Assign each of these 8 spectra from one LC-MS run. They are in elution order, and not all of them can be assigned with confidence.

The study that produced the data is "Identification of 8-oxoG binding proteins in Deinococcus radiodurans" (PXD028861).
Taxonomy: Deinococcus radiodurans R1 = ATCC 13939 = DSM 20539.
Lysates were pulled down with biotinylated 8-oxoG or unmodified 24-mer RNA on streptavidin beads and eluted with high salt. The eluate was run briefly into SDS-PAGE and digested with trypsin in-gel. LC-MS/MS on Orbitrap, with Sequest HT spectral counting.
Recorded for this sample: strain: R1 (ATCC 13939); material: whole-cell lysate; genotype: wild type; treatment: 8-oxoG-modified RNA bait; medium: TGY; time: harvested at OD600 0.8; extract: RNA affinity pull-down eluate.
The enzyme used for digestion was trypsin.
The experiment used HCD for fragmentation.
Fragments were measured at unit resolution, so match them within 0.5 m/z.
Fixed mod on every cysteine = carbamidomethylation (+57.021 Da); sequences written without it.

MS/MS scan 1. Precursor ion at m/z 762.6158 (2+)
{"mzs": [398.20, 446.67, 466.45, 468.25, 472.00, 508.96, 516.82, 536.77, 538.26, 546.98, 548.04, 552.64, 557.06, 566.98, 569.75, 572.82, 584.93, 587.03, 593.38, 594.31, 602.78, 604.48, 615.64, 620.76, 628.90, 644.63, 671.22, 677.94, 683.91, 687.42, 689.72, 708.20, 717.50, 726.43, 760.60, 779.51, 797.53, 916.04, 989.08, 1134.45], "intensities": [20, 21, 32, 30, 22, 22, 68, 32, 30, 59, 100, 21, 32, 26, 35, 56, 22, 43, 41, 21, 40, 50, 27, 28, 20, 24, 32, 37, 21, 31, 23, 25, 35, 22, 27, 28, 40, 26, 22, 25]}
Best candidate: none found

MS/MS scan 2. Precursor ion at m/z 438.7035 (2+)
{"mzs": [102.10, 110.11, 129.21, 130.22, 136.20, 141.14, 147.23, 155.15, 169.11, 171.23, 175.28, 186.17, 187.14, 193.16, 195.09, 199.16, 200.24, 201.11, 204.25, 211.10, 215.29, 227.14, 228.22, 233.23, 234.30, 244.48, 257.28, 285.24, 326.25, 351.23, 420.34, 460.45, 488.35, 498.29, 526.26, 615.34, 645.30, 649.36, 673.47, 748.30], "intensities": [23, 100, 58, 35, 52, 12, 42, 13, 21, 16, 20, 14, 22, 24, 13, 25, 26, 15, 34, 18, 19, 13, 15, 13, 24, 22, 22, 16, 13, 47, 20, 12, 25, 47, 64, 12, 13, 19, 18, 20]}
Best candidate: [-17.0265]-QGGYHFGK
How sure: fairly high
PTMs: cyclisation to pyroglutamate on the N-terminus; Species: Deinococcus radiodurans
Interpreted peaks: 110.11 is imm H; 526.26 is b_5; 129.21 is y_1-H2O; 136.20 is imm Y; 351.23 is y_3; 147.23 is y_1; 204.25 is y_2; 488.35 is y_4; 187.14 is y_2-NH3; 169.11 is b_2; 673.47 is b_6; 186.17 is y_2-H2O; 645.30 is a_6; 326.25 is y_5(2+); 141.14 is a_2

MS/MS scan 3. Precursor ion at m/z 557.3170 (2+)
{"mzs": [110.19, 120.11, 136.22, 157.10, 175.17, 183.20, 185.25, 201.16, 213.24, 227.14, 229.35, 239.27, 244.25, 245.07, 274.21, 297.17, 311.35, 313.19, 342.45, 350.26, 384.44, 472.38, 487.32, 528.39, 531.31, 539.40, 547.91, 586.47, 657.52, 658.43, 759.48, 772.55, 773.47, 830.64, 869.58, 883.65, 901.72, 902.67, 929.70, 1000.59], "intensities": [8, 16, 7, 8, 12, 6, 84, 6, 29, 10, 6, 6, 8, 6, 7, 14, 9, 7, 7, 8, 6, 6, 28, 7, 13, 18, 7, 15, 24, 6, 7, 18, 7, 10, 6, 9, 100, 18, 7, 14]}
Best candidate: AIVADLPGTTR
How sure: fairly high
PTMs: none; Species: Deinococcus radiodurans
Interpreted peaks: 185.25 is b_2; 531.31 is y_5; 175.17 is y_1; 830.64 is y_8; 157.10 is a_2 or y_1-H2O; 759.48 is y_7; 929.70 is y_9

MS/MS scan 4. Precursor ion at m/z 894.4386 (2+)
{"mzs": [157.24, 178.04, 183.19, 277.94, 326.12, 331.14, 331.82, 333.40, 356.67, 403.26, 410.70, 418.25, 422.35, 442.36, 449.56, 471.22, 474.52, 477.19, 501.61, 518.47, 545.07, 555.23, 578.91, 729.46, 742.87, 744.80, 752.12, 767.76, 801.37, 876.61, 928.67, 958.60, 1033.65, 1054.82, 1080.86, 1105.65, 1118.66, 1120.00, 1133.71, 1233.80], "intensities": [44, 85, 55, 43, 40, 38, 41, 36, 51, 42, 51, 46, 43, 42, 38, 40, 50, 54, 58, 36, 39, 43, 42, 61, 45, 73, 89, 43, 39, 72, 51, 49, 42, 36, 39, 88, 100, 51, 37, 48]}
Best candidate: ALLEQQFDNPSAGQNR
How sure: fairly high
PTMs: none; Species: Deinococcus radiodurans
Interpreted peaks: 1105.65 is y_10; 729.46 is y_7; 474.52 is y_4; 958.60 is y_9; 1233.80 is y_11; 157.24 is a_2 or y_1-H2O; 422.35 is y_8(2+); 555.23 is b_5

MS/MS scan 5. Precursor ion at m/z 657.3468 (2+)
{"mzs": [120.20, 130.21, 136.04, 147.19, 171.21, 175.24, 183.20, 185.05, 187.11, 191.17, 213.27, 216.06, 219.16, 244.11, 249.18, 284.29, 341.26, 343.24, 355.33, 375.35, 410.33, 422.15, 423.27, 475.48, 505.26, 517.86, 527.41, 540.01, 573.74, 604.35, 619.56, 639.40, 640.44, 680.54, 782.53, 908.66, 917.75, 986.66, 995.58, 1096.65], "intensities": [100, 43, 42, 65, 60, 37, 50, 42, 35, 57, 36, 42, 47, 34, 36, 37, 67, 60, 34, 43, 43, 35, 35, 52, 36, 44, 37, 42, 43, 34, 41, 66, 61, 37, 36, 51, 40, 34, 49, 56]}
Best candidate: no reliable match

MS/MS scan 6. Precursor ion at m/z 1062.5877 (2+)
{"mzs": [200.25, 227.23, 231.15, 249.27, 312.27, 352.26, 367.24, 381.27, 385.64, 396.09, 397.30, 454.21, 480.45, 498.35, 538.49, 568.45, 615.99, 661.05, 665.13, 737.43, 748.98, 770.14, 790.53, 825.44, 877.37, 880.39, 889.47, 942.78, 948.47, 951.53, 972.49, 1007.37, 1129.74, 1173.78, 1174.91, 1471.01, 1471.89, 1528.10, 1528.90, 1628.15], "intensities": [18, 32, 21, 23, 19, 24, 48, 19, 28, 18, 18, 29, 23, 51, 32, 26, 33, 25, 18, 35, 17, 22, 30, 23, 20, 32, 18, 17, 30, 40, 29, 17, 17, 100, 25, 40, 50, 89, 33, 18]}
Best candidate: LLAQGRSVLILAPDHAT[+79.9663]LR
How sure: very low
Interpreted peaks: 227.23 is b_2; 825.44 is b_8; 889.47 is y_7

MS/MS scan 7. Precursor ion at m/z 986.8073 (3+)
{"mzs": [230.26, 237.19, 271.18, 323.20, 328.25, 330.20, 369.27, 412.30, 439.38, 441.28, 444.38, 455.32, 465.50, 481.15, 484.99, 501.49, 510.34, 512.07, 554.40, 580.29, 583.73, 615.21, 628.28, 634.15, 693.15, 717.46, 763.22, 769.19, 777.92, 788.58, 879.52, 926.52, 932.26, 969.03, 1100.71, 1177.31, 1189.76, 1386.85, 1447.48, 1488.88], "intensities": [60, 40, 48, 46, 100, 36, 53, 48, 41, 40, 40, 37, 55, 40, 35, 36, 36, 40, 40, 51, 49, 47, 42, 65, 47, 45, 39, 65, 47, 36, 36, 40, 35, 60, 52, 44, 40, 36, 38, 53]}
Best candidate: no peptide assigned

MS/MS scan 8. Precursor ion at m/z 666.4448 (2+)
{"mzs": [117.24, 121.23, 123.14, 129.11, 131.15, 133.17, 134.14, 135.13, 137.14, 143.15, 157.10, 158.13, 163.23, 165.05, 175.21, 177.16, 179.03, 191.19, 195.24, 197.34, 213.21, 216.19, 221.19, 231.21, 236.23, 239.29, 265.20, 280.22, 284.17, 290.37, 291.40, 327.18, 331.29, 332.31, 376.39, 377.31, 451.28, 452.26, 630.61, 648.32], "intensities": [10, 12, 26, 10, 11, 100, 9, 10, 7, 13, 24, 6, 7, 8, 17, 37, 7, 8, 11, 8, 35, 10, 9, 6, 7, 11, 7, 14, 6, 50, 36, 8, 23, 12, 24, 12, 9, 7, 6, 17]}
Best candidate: no confident match